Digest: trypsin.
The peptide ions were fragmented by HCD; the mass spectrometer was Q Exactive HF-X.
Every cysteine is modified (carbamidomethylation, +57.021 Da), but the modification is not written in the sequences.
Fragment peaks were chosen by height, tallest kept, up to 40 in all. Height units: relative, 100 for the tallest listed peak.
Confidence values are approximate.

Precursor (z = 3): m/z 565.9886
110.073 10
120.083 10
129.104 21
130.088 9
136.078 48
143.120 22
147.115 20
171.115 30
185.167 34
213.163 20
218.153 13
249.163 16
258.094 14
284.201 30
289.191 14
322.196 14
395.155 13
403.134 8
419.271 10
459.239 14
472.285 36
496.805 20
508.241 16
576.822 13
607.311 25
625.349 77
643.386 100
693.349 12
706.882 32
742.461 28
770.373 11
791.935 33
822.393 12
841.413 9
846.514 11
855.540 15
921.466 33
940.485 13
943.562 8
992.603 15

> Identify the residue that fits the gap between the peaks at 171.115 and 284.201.
Observed difference: 113.086. Matching residue: leucine or isoleucine (L/I). Residue mass: 113.084.

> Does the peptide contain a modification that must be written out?
No, none.

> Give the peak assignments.
- 643.386: y7
- 625.349: y12^2
- 136.078: imm. Y
- 472.285: y5-NH3
- 185.167: int. LV-CO
- 791.935: y15^2
- 706.882: y13^2
- 171.115: b2
- 284.201: b3
- 742.461: y8
- 607.311: int. PCHLV
- 143.120: a2
- 129.104: y1-H2O
- 147.115: y1
- 213.163: int. LV
- 496.805: y10^2
- 508.241: int. PCHL
- 992.603: y10
- 855.540: y9
- 322.196: y7^2
- 289.191: y3
- 258.094: int. PC
- 395.155: int. PCH
- 576.822: y11^2
- 218.153: y2
- 110.073: imm. H
- 419.271: y9-H2O^2
- 841.413: b7
- 130.088: y1-NH3

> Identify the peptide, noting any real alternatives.
1. LGLYPCHLVPGTVAAK (confident, 99%)

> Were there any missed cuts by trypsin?
Count: 0.

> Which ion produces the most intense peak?
That's y7 at m/z 643.386, in other words the last 7 residues (PGTVAAK), charge 1+.